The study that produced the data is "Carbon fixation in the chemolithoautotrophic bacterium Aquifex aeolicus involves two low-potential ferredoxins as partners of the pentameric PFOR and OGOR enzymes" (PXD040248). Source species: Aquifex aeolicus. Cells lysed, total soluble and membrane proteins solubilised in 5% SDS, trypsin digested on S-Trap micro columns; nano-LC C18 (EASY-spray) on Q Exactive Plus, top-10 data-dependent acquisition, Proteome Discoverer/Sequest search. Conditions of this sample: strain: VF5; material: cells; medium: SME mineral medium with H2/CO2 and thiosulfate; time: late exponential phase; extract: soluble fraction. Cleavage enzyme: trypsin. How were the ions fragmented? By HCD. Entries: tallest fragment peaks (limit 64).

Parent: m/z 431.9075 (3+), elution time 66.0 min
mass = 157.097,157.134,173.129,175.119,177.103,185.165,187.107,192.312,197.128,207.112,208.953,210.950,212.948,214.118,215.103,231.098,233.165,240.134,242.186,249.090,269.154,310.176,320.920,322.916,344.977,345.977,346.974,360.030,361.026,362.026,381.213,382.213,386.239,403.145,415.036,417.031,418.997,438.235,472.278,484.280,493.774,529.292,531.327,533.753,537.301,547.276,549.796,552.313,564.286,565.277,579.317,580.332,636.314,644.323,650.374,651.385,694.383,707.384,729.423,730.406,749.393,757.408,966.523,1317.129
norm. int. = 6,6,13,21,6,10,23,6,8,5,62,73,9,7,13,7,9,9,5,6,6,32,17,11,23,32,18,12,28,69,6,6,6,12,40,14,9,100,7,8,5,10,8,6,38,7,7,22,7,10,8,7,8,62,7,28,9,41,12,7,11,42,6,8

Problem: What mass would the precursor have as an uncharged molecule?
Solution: Taking the proton mass 1.00728 off the m/z and then multiplying by 3 gives 1292.701 Da.

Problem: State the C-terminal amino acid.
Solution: Residue: lysine (K).

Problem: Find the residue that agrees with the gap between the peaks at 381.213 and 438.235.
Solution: A gap of 57.022 fits glycine (G), residue mass 57.021.

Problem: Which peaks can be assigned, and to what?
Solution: 310.176 y2 +YK, 381.213 y3 +A, 438.235 y4 +G, 537.301 y5 +V, 269.154 y5++, 242.186 b2 +KI, 472.278 b4 +TE, 529.292 b5 +G, 644.323 b6 +D, 757.408 b7 +L, 966.523 b10-H2O, 403.145 internal-TEGD

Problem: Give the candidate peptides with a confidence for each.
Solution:
* KITEGDLVGAYK, 0.99

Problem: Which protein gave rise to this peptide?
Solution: Glutamate synthase small subunit gltD (gltD, O67845), residues 70 to 81.